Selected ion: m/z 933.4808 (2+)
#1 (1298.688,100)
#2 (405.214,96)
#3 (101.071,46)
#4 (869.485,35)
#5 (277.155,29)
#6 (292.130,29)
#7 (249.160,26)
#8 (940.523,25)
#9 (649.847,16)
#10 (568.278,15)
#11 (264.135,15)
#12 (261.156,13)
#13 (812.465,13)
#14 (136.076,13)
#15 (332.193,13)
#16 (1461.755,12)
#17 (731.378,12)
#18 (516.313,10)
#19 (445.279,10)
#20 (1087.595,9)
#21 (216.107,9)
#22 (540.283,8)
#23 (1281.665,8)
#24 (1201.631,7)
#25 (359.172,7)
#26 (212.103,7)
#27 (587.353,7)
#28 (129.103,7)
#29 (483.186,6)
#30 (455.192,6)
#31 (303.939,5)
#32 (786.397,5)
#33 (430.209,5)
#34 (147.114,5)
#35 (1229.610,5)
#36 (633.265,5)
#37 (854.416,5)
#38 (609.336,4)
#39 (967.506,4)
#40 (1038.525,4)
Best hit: LYQYPNFAGPQAALANK 0.99
Modified residues: none; Formula: C87H128N22O24; Theoretical neutral mass: 1864.9472 Da; Matched intensity: 92%; Stretches of unproven order: L1-Y2, P10-Q11
Interpreted peaks:
  1298.69 y13
  405.21 b3
  101.07 immonium Q
  869.49 y9
  277.16 b2
  292.13 internal YQ
  249.16 a2
  940.52 y10
  649.85 y13^2
  568.28 b4
  264.14 internal YQ-CO
  261.16 y2
  812.47 y8
  136.08 immonium Y
  332.19 y3
  1461.76 y14
  731.38 y14^2
  516.31 y5
  445.28 y4
  1087.60 y11
  540.28 a4
  1281.67 y13-NH3
  1201.63 y12
  359.17 internal PNF
  212.10 internal PN
  587.35 y6
  129.10 y1-H2O
  455.19 internal YQY
  430.21 internal PNFA
  147.11 y1

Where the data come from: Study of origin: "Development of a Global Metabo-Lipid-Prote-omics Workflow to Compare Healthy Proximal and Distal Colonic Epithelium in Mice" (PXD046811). The sample material stems from Mus musculus. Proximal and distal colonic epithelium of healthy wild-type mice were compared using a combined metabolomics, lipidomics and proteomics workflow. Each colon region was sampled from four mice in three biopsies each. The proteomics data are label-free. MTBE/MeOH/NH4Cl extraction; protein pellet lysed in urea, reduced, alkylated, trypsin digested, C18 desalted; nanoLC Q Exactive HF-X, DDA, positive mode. The proteins underwent trypsin digestion. Precursors were fragmented using HCD; instrument: Q Exactive HF-X.